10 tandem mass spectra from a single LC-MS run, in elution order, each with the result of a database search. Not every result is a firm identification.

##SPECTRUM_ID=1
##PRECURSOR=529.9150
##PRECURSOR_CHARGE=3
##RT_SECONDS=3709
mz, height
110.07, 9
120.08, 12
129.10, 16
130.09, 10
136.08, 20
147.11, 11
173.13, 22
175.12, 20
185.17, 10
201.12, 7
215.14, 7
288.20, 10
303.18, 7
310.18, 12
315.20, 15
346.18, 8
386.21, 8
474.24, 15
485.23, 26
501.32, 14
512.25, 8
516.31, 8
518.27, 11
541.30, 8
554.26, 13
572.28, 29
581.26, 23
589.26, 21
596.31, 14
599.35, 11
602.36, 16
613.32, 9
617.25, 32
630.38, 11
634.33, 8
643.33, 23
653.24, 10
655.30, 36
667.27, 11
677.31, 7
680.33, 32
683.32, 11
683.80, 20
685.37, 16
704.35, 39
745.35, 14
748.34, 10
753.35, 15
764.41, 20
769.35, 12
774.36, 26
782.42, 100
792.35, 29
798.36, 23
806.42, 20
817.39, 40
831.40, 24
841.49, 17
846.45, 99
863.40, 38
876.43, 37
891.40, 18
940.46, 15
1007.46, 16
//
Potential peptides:
1. QLIGDDEHVW[Dioxidation]TDK: low
Measured neutral mass: 1586.723 Da
Labelled peaks: {"110.07": "H immonium", "129.10": "y1-H2O", "130.09": "y1-NH3", "147.11": "y1", "581.26": "y4", "617.25": "y10^2+", "655.30": "b11-NH3^2+", "680.33": "y5", "753.35": "b7-H2O", "817.39": "y6"}

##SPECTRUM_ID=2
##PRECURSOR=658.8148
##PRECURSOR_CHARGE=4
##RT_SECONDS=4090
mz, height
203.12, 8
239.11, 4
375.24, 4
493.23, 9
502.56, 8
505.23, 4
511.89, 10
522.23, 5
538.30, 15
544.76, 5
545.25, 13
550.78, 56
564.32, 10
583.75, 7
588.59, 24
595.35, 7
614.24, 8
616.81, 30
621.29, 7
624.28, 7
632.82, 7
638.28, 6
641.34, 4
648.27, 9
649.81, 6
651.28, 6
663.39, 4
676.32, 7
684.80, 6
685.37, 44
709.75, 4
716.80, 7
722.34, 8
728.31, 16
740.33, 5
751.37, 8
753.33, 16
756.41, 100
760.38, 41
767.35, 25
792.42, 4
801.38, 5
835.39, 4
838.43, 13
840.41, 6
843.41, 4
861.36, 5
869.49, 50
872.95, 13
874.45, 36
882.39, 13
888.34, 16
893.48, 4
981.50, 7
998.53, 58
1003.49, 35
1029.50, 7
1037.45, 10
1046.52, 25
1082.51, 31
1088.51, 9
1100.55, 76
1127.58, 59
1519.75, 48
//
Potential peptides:
1. MVTHGSDC[Carbamidomethyl]PKPASHEEIAFYTVR: very high
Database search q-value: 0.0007; Protein's organism: Toxoplasma gondii; Measured neutral mass: 2631.230 Da
Labelled peaks: {"203.12": "a2", "239.11": "internal-TH", "375.24": "y3", "502.56": "b14^3+", "522.23": "internal-PASHE", "538.30": "y4", "588.59": "b16^3+", "632.82": "y10^2+", "676.32": "y11^2+", "684.80": "b13^2+", "685.37": "y5", "728.31": "b7", "751.37": "y13-H2O^2+", "753.33": "b14^2+", "756.41": "y6", "760.38": "y13^2+", "801.38": "y21^3+", "869.49": "y7", "872.95": "y15^2+", "882.39": "b16^2+", "888.34": "b8", "981.50": "y8-NH3", "998.53": "y8", "1082.51": "y19^2+", "1127.58": "y9", "1519.75": "y13"}

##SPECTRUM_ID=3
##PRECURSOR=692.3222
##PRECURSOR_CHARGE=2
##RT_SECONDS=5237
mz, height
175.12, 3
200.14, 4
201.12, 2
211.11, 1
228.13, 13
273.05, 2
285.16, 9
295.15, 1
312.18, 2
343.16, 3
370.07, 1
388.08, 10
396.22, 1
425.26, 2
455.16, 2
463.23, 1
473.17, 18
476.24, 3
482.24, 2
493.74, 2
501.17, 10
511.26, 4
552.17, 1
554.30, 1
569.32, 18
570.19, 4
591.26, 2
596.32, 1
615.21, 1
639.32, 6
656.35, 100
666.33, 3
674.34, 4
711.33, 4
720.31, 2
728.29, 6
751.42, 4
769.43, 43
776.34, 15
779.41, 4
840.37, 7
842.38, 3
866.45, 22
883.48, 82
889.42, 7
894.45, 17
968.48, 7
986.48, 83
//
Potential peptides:
1. C[Pyro-carbamidomethyl]EDINISGSLHR: moderate
Measured neutral mass: 1382.630 Da
Labelled peaks: {"175.12": "y1", "200.14": "internal-IN-CO", "201.12": "internal-IS", "228.13": "internal-IN", "273.05": "b2", "295.15": "y2-NH3", "312.18": "y2", "370.07": "b3-H2O", "388.08": "b3", "425.26": "y3", "473.17": "a4", "501.17": "b4", "569.32": "y5", "615.21": "b5", "639.32": "y6-NH3", "656.35": "y6", "728.29": "b6", "751.42": "y7-H2O", "769.43": "y7", "866.45": "y8-NH3", "883.48": "y8"}

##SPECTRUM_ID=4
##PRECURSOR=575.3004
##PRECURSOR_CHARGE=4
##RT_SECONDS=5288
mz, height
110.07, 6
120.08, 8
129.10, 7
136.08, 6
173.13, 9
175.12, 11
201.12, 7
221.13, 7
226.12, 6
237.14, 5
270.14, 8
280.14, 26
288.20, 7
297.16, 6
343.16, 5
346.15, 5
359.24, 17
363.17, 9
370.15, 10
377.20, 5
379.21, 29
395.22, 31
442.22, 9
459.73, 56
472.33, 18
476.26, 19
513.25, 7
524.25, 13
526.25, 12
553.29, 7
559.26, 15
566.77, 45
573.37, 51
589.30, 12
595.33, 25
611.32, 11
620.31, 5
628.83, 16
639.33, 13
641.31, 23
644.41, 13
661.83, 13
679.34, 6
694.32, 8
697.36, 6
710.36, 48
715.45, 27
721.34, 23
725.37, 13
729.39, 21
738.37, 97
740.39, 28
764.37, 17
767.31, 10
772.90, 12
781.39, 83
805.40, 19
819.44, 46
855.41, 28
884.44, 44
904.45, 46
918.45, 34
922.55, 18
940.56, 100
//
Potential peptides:
1. AW[Dioxidation]VHLTDC[Carbamidomethyl]QSKPQAATLALR: high
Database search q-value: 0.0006; Measured neutral mass: 2297.172 Da
Labelled peaks: {"110.07": "H immonium", "175.12": "y1", "288.20": "y2", "297.16": "internal-PQA", "359.24": "y3", "472.33": "y4", "526.25": "b4", "573.37": "y5", "639.33": "b5", "644.41": "y6", "715.45": "y7", "855.41": "b7", "922.55": "y9-H2O", "940.56": "y9"}

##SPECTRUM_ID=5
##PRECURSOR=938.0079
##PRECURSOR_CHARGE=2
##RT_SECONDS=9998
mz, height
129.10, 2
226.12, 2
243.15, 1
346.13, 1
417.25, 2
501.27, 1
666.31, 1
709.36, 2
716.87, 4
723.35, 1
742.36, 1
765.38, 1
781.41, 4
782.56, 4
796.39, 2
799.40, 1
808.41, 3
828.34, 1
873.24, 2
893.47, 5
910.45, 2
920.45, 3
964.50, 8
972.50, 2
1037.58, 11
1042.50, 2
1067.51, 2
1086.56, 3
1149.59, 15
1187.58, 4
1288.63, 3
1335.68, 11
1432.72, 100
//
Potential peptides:
1. VVNKPWGQAFTLDEIR picked at isotope +2: high
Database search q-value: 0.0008; Measured neutral mass: 1874.001 Da (M+2 peak)
Labelled peaks: {"243.15": "internal-NK", "417.25": "y3", "716.87": "y12^2+", "893.47": "y7", "1149.59": "y10", "1335.68": "y11", "1432.72": "y12"}

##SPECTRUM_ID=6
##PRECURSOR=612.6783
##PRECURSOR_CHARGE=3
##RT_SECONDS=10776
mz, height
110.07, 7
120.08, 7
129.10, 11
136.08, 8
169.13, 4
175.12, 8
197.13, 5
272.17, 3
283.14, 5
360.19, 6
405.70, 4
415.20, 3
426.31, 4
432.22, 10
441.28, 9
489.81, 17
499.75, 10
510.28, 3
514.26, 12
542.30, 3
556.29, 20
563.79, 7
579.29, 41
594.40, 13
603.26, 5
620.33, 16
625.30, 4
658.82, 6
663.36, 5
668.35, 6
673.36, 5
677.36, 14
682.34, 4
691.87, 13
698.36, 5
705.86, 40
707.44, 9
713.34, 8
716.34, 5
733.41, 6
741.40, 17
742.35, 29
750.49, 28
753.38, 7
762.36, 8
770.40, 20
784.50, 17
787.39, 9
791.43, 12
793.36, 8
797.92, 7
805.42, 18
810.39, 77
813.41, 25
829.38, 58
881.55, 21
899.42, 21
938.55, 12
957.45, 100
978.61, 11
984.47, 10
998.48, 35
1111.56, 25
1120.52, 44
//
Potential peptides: no confident match
Measured neutral mass: 1835.013 Da

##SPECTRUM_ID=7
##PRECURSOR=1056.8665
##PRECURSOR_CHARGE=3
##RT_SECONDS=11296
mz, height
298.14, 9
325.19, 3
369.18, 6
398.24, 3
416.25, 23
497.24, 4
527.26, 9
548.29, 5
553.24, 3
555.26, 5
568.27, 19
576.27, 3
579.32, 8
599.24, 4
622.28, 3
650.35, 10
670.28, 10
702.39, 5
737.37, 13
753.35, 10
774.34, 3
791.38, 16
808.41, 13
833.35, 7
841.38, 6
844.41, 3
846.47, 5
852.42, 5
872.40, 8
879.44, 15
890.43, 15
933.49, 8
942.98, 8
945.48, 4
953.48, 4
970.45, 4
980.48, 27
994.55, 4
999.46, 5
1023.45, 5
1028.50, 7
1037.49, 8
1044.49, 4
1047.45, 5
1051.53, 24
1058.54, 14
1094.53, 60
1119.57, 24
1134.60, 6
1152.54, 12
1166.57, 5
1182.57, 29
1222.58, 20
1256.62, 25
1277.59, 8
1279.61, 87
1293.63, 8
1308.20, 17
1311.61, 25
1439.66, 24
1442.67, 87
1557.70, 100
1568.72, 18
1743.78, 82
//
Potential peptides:
1. QTLGNAADVEIVVLDDQEHGESPVAYPTAK picked at isotope +2: high
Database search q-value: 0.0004; Protein's organism: Toxoplasma gondii; Measured neutral mass: 3167.578 Da (M+2 peak)
Labelled peaks: {"325.19": "b3-H2O", "398.24": "y4-H2O", "416.25": "y4", "497.24": "b5-NH3", "568.27": "b6-NH3", "579.32": "y5", "650.35": "y6", "753.35": "b8-H2O", "846.47": "y8", "852.42": "b9-H2O", "872.40": "y16^2+", "933.49": "y9", "999.46": "b10", "1044.49": "b20-NH3^2+", "1094.53": "b11-H2O", "1119.57": "y11", "1152.54": "b22-NH3^2+", "1256.62": "y12", "1743.78": "y16"}

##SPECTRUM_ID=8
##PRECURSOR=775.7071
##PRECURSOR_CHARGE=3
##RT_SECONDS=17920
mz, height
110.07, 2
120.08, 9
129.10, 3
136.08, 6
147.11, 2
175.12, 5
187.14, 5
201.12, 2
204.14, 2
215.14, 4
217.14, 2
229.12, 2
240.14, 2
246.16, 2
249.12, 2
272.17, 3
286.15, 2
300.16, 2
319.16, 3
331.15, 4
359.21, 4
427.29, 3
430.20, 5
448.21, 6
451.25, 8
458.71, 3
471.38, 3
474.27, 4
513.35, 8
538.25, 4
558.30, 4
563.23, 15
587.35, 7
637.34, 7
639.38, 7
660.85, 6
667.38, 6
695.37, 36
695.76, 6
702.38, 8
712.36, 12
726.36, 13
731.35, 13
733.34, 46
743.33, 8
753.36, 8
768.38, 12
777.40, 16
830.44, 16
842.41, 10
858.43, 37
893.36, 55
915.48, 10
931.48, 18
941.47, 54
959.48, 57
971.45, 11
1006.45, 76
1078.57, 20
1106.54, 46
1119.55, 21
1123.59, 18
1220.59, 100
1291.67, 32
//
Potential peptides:
1. RFFPFYTFNVLC[Carbamidomethyl]GIDEN[Deamidated]GK: very high
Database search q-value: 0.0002; Measured neutral mass: 2324.099 Da
Labelled peaks: {"120.08": "F immonium", "129.10": "y1-H2O", "136.08": "Y immonium", "147.11": "y1", "201.12": "internal-ID-CO", "204.14": "y2", "229.12": "internal-ID", "249.12": "internal-TF", "319.16": "y3", "331.15": "internal-LC[Carbamidomethyl]G", "430.20": "y4-H2O", "448.21": "y4", "451.25": "b3", "474.27": "internal-FNVL", "563.23": "y5", "667.38": "a5", "695.37": "b5", "733.34": "y7", "830.44": "a6", "858.43": "b6", "893.36": "y8", "941.47": "b7-H2O", "959.48": "b7", "1006.45": "y9", "1106.54": "b8", "1220.59": "b9"}

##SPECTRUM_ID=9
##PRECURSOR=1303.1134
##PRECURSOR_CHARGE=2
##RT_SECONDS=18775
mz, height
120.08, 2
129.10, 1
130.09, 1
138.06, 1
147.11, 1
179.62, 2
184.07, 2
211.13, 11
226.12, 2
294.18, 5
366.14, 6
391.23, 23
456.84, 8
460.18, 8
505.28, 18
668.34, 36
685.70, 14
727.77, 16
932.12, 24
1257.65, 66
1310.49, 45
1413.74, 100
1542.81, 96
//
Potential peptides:
1. GTGSGSAEGDELEGVFLETVYNPFK picked at isotope +2: high
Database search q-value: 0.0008; Protein's organism: Toxoplasma gondii; Measured neutral mass: 2604.212 Da (M+2 peak)
Labelled peaks: {"120.08": "F immonium", "129.10": "y1-H2O", "130.09": "y1-NH3", "147.11": "y1", "294.18": "y2", "391.23": "y3", "505.28": "y4", "668.34": "y5", "1257.65": "y10", "1413.74": "y12", "1542.81": "y13"}

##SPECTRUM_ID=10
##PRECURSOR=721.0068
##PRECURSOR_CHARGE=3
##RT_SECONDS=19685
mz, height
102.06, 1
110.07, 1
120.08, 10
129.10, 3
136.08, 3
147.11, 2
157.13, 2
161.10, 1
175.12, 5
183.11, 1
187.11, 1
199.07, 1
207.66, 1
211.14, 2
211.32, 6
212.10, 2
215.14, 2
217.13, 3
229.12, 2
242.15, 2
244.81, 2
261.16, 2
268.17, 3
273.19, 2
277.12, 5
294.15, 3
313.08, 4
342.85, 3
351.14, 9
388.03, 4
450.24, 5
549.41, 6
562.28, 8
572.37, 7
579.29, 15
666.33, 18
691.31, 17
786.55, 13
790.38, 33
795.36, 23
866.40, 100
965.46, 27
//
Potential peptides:
1. EM[Oxidation]APFVVFEEVAESEFQR picked at isotope +1: high
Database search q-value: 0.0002; Protein's organism: Toxoplasma gondii; Measured neutral mass: 2159.999 Da (M+1 peak)
Labelled peaks: {"102.06": "a1", "120.08": "F immonium", "175.12": "y1", "229.12": "internal-EV", "277.12": "internal-FE", "450.24": "y3", "579.29": "y4", "666.33": "y5", "691.31": "b6", "790.38": "b7", "795.36": "y6", "866.40": "y7", "965.46": "y8"}

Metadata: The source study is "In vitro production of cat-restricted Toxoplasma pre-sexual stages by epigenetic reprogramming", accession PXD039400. Organisms in this study: Homo sapiens and Toxoplasma gondii RH. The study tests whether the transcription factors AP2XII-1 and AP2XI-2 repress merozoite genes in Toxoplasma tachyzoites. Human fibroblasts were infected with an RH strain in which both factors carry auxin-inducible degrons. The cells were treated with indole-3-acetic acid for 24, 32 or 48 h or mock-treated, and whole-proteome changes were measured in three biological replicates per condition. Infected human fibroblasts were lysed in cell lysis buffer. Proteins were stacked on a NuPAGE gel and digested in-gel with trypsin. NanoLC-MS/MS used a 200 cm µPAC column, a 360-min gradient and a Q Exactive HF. Conditions of this sample: strain: RH AP2XII-1 mAID / AP2XI-2 mAID; material: infected human foreskin fibroblast cells; genotype: AP2XII-1 and AP2XI-2 conditional double knockdown (auxin-inducible degron); treatment: indole-3-acetic acid (AP2 depletion); time: 48 h; medium: DMEM with 10% fetal bovine serum. Enzyme used for proteolysis: trypsin. MS/MS acquired on Q Exactive HF.